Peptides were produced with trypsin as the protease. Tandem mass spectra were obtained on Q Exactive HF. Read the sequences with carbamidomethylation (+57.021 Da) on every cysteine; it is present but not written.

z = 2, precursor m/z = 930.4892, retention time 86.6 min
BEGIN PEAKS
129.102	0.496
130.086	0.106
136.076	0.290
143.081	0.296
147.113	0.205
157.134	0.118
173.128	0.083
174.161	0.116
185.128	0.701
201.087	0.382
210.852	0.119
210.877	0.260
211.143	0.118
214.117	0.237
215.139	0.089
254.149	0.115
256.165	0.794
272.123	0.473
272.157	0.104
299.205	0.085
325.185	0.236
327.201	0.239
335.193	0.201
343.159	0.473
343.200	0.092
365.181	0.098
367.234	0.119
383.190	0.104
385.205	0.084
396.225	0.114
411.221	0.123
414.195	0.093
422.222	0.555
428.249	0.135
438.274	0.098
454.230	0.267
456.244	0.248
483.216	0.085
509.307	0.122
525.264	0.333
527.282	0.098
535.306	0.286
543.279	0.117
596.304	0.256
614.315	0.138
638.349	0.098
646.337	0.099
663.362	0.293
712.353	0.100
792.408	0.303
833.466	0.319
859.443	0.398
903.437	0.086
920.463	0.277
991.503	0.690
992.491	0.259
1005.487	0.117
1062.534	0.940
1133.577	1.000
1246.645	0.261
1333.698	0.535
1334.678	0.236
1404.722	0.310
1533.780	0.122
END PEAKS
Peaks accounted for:
- y1, 147.113
- y3, 335.193
- y4, 422.222
- y5, 535.306
- y6, 663.362
- y7, 792.408
- y8, 920.463
- y9, 991.503
- y10, 1062.534
- y11, 1133.577
- y12, 1246.645
- y13, 1333.698
- y14, 1404.722
- y15, 1533.780
- b2, 185.128
- b3, 256.165
- b4, 327.201
- b5, 456.244
- b6, 527.282
- b7, 614.315
- y1-H2O, 129.102
- y1-NH3, 130.086
- y6-NH3, 646.337
- y8-NH3, 903.437
- b7-H2O, 596.304
- a2, 157.134
- a4, 299.205
- a5, 428.249
- internal-AA, 143.081
- internal-AE, 201.087
- internal-AAA, 214.117
- internal-ASL-H2O, 254.149
- internal-AAE, 272.123
- internal-ASL, 272.157
- internal-AAAE, 343.159
- internal-ASLA, 343.200
- y9 iso1, 992.491
Candidate: LAAAEASLAAAQEQLSSTK (confident, 99%)
Mods: none; Molecular formula: C78H134N22O30; Theoretical neutral mass: 1858.9636 Da; Mass error: +0.1 ppm; Order not shown by the fragments: L1-A2, S17-T18